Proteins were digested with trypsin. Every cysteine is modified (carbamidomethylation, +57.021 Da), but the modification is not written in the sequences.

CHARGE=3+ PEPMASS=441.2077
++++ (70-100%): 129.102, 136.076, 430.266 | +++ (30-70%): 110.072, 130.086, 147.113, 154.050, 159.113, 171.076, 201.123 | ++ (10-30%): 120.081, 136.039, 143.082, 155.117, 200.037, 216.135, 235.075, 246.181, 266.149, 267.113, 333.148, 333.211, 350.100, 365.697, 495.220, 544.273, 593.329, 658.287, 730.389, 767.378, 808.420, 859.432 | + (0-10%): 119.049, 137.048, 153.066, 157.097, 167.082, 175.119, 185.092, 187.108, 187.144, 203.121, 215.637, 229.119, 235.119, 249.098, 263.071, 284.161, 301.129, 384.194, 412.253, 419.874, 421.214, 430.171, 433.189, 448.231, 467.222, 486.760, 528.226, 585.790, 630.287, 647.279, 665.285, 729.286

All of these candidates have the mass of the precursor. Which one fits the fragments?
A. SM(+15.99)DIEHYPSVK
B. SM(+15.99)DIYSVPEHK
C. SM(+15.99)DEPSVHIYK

A fits best.

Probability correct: 99%
Peak labels: 147.113 is y1; 246.181 is y2; 333.211 is y3; 430.266 is y4; 215.637 is y4²⁺; 593.329 is y5; 730.389 is y6; 365.697 is y6²⁺; 859.432 is y7; 486.760 is y8²⁺; 544.273 is y9²⁺; 235.075 is b2; 350.100 is b3; 729.286 is b6; 129.102 is y1-H2O; 130.086 is y1-NH3; 412.253 is y4-H2O; 421.214 is y7-H2O²⁺; 171.076 is b2-CH4SO; 528.226 is b5-CH4SO; 665.285 is b6-CH4SO; 419.874 is parent-CH4SO³⁺; 157.097 is int(PS-CO); 159.113 is int(SV-CO); 167.082 is int(PS-H2O); 185.092 is int(PS); 187.108 is int(SV); 201.123 is int(DI-CO); 229.119 is int(DI); 263.071 is int(M(+15.99)D); 266.149 is int(PSV-H2O); 284.161 is int(PSV); 301.129 is int(HY); 430.171 is int(EHY); 495.220 is int(DIEH); 110.072 is imm. H; 136.076 is imm. Y